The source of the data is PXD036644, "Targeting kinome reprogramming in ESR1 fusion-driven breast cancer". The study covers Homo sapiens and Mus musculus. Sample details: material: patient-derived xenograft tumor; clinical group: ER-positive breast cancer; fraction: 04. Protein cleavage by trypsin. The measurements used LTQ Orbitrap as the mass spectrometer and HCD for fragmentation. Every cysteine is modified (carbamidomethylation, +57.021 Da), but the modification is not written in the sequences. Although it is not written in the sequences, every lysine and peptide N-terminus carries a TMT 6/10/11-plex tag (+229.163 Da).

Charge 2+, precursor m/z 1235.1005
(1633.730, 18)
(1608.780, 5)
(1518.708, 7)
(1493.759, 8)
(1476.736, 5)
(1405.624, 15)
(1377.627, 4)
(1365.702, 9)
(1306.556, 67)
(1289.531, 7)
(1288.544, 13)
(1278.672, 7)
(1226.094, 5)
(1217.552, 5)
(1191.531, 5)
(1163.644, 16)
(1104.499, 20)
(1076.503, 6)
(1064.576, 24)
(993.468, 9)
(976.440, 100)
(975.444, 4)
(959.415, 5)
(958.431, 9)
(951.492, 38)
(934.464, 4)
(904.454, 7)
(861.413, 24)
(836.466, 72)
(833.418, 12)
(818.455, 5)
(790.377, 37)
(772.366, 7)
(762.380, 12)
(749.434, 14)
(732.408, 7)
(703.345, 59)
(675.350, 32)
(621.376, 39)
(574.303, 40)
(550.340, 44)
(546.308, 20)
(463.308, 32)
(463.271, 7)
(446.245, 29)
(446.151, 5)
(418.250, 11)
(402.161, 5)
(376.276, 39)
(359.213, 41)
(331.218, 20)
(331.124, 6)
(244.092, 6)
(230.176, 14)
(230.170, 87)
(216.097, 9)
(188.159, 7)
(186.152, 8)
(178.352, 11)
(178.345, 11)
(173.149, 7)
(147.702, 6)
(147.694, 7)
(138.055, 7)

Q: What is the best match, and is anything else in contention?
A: ESQESADQSDVIDSQASSK - high

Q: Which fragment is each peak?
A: internal SQ = 216.097 | cleaved tag = 230.170 | internal DQ = 244.092 | internal DQS = 331.124 | a1 = 331.218 | b1 = 359.213 | y1 = 376.276 | internal SADQ = 402.161 | a2 = 418.250 | internal DQSD = 446.151 | b2 = 446.245 | y2 = 463.308 | a3 = 546.308 | y3 = 550.340 | b3 = 574.303 | y4 = 621.376 | a4 = 675.350 | b4 = 703.345 | y5-NH3 = 732.408 | y5 = 749.434 | a5 = 762.380 | b5-H2O = 772.366 | b5 = 790.377 | y6-H2O = 818.455 | a6 = 833.418 | y6 = 836.466 | b6 = 861.413 | y7-NH3 = 934.464 | y7 = 951.492 | b7-H2O = 958.431 | b7-NH3 = 959.415 | b7 = 976.440 | y8 = 1064.576 | a8 = 1076.503 | b8 = 1104.499 | y9 = 1163.644 | b9 = 1191.531 | precursor-H2O²⁺ = 1226.094 | y10 = 1278.672 | b10-H2O = 1288.544 | b10-NH3 = 1289.531 | b10 = 1306.556 | y11 = 1365.702 | a11 = 1377.627 | b11 = 1405.624 | y12-NH3 = 1476.736 | y12 = 1493.759 | b12 = 1518.708 | y13 = 1608.780 | b13 = 1633.730